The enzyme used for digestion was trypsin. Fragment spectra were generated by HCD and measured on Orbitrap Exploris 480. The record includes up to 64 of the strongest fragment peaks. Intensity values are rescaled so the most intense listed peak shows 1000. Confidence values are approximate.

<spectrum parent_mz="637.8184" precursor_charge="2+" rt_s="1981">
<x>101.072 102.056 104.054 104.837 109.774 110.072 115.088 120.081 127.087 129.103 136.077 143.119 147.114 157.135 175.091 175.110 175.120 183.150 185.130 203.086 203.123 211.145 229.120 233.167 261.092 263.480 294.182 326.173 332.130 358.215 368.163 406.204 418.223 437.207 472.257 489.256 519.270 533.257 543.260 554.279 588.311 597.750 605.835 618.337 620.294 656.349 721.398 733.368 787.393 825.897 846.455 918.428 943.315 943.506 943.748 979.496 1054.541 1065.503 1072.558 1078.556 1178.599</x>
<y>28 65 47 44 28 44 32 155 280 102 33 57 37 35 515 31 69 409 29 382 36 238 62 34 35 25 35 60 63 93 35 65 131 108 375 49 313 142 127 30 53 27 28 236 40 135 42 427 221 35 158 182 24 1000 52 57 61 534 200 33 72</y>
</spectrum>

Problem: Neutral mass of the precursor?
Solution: 1273.622 Da, i.e. (m/z − 1.00728) × 2.

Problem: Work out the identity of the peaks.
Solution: 175.120 y1 | 418.223 y3 | 519.270 y4 | 618.337 y5 | 733.368 y6 | 846.455 y7 | 943.506 y8 | 472.257 y8(2+) | 1072.558 y9 | 203.086 b2 | 332.130 b3 | 1054.541 y9-H2O | 175.091 a2 | 183.150 int PL-CO | 211.145 int PL | 229.120 int LD | 261.092 int ME | 326.173 int PLD | 102.056 imm E | 104.054 imm M

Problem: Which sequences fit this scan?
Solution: AMEPLDVTGWR (confident)

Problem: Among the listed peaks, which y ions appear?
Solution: y1, y3, y4, y5, y6, y7, y8 and y9.

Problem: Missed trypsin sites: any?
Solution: Zero.

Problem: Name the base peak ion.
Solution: The peak at m/z 943.506 comes from y8, that is, the last 8 residues (PLDVTGWR), charge 1+.

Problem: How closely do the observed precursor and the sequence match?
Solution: We calculate m/z 637.8135, so the error is +7.6 ppm.